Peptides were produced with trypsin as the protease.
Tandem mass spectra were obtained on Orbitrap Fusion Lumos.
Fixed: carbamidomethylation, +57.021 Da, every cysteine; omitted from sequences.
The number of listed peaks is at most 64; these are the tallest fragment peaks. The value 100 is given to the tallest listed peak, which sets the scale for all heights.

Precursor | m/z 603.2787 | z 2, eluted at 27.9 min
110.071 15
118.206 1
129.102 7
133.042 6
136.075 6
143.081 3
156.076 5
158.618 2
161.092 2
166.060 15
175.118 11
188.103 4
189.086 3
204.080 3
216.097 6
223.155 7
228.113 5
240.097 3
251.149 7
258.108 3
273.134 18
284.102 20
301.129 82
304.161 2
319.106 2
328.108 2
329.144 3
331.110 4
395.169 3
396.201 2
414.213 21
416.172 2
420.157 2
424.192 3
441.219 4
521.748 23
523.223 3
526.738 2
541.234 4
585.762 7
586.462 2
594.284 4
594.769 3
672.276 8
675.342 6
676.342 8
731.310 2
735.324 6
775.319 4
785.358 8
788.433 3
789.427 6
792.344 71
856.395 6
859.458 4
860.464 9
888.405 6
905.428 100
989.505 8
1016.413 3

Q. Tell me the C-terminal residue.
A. Arginine, written R.

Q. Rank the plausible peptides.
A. YHLGMYHER
Conf.: 99%

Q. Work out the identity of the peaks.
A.
m/z 175.12: y1
m/z 304.16: y2
m/z 441.22: y3
m/z 735.32: y5
m/z 792.34: y6
m/z 905.43: y7
m/z 521.75: y8++
m/z 301.13: b2
m/z 414.21: b3
m/z 424.19: y3-NH3
m/z 775.32: y6-NH3
m/z 888.41: y7-NH3
m/z 396.20: b3-H2O
m/z 273.13: a2
m/z 594.77: prec-NH3++
m/z 223.16: internal-HL-CO
m/z 251.15: internal-HL
m/z 110.07: H immonium
m/z 136.08: Y immonium

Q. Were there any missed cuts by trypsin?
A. There are none.

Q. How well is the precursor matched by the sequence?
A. Error -1.6 ppm vs. calculated m/z 603.2797.

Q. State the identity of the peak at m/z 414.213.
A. m/z 414.213 corresponds to b3, i.e. the first 3 residues (YHL), charge 1+.